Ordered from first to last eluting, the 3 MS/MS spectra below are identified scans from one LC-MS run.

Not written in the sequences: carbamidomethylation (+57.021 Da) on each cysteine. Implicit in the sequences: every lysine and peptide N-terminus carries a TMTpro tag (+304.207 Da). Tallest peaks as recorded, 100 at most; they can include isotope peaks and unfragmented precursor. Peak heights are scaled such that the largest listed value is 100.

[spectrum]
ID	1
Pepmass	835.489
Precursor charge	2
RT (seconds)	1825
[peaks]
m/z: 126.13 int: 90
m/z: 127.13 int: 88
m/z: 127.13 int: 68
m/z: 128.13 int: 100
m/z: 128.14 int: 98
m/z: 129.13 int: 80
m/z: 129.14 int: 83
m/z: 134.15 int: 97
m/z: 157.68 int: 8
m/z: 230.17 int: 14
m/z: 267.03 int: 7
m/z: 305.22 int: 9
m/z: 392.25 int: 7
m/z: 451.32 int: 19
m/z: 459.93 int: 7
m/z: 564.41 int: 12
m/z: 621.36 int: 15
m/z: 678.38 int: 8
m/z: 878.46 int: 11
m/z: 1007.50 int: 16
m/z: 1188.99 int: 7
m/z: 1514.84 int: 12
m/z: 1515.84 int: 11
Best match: STQGAEEVLK
Est. probability: 99%
Share of listed intensity explained: 92%
Cleavages seen: 7 of 9
Protein's organism: Mus musculus
Residues whose order the peaks leave open: T2-Q3, A5-E6
Annotation: 451.32 = y1 | 564.41 = y2 | 392.25 = b1 | 621.36 = b3 | 678.38 = b4 | 878.46 = b6 | 1007.50 = b7 | 305.22 = intact tag | 126.13 = tag reporter | 127.13 = tag reporter | 127.13 = tag reporter | 128.13 = tag reporter | 128.14 = tag reporter | 129.13 = tag reporter | 129.14 = tag reporter | 134.15 = tag reporter

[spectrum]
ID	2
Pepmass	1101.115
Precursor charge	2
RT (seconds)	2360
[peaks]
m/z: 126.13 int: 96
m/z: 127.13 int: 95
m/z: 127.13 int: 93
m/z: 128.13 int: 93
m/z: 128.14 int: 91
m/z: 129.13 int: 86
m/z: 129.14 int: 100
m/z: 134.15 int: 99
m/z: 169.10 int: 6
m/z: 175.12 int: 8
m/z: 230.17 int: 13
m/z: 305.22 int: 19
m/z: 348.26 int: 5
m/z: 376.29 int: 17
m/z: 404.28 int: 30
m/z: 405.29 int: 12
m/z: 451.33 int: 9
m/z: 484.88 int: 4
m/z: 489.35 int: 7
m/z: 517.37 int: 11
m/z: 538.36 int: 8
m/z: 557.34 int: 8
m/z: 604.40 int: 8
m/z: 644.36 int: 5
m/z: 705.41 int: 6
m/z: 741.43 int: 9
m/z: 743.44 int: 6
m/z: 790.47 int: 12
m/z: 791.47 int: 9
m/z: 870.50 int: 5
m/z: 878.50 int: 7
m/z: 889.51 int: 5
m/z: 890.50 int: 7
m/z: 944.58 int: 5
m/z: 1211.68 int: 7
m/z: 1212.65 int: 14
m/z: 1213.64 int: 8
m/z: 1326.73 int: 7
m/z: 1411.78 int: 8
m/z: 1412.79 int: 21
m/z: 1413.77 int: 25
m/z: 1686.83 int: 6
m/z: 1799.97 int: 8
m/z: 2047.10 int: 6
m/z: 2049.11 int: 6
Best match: VLSADSLGPTSGAPSPAITR
Est. probability: 90%
Share of listed intensity explained: 82%
Cleavages seen: 8 of 19
Protein's organism: Mus musculus
Residues whose order the peaks leave open: A4-D5, S6-A13, P16-T19
Annotation: 175.12 = y1 | 557.34 = y5 | 644.36 = y6 | 741.43 = y7 | 1411.78 = y15 | 404.28 = b1 | 517.37 = b2 | 604.40 = b3 | 790.47 = b5 | 376.29 = a1 | 305.22 = intact tag | 126.13 = tag reporter | 127.13 = tag reporter | 127.13 = tag reporter | 128.13 = tag reporter | 128.14 = tag reporter | 129.13 = tag reporter | 129.14 = tag reporter | 134.15 = tag reporter | 405.29 = b1 13C | 791.47 = b5 13C

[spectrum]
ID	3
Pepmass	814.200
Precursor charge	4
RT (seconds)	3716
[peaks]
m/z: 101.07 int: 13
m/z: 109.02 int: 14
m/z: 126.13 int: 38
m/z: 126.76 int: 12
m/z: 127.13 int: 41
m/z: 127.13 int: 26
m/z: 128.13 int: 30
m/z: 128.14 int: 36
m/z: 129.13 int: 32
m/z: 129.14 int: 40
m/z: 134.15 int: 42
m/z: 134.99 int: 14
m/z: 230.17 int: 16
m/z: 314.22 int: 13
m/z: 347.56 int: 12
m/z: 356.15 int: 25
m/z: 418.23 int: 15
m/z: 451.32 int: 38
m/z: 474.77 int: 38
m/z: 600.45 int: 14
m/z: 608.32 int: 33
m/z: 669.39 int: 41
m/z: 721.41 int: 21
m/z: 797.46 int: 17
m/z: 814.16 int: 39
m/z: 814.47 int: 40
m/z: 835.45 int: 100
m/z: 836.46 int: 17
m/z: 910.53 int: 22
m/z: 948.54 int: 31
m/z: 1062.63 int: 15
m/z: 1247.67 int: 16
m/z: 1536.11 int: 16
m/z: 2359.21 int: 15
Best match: TDSINILADVLPEEMPTTVLQSMK
Est. probability: 90%
Share of listed intensity explained: 69%
Cleavages seen: 9 of 23
Protein's organism: Mus musculus
Residues whose order the peaks leave open: T1-S3, L7-D9, V10-V19, S22-M23
Annotation: 451.32 = y1 | 669.39 = y3 | 797.46 = y4 | 910.53 = y5 | 608.32 = b3 | 721.41 = b4 | 835.45 = b5 | 948.54 = b6 | 1247.67 = b9 | 356.15 = int(PEE) | 101.07 = imm Q | 126.13 = tag reporter | 127.13 = tag reporter | 127.13 = tag reporter | 128.13 = tag reporter | 128.14 = tag reporter | 129.13 = tag reporter | 129.14 = tag reporter | 134.15 = tag reporter

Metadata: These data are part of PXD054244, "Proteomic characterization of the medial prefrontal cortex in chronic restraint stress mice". Sample: Mus musculus. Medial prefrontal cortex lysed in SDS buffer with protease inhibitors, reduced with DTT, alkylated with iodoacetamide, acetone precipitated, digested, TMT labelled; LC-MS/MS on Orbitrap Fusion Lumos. Digestion of the proteins employed trypsin. The mass spectrometer used for acquisition was Orbitrap Fusion Lumos.